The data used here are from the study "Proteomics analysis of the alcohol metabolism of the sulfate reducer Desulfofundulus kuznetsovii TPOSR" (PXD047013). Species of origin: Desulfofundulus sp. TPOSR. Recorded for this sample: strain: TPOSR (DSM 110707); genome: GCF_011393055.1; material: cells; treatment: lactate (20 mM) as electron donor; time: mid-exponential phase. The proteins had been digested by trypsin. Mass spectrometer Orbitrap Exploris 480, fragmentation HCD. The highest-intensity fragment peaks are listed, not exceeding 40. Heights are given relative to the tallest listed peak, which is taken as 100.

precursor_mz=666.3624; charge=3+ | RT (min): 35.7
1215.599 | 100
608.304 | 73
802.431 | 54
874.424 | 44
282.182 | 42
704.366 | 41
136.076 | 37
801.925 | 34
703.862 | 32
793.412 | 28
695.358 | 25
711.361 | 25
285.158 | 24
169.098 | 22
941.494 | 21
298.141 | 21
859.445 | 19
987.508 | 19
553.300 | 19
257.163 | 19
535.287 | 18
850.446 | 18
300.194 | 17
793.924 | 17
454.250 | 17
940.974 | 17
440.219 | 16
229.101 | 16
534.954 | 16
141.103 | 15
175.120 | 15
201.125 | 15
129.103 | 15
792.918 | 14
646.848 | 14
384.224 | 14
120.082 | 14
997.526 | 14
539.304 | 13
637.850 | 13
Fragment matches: 136.076 is Imm-Y, 175.120 is y1, 201.125 is b2, 282.182 is b3-H2O, 285.158 is internal VAGG, 300.194 is b3, 539.304 is y5, 608.304 is y11++, 711.361 is y7, 874.424 is y8, 987.508 is y9, 1215.599 is y11
Proposed peptide: LSVVVAGGVPMIYGDLGHGR, probable, 90%
Modified residues: none
Theoretical neutral mass: 1996.0564 Da
Precursor mass error: +4.5 ppm
Intensity explained: 42%
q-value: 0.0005
Source protein: AAA family ATPase (GFC01_00425, A0A6N7IMD9)
Protein positions: 226-245
Neutral mass: 1996.065 Da
Order taken from the database: L1-S2, V4-V9, P10-M11, G14-D15, L16-G19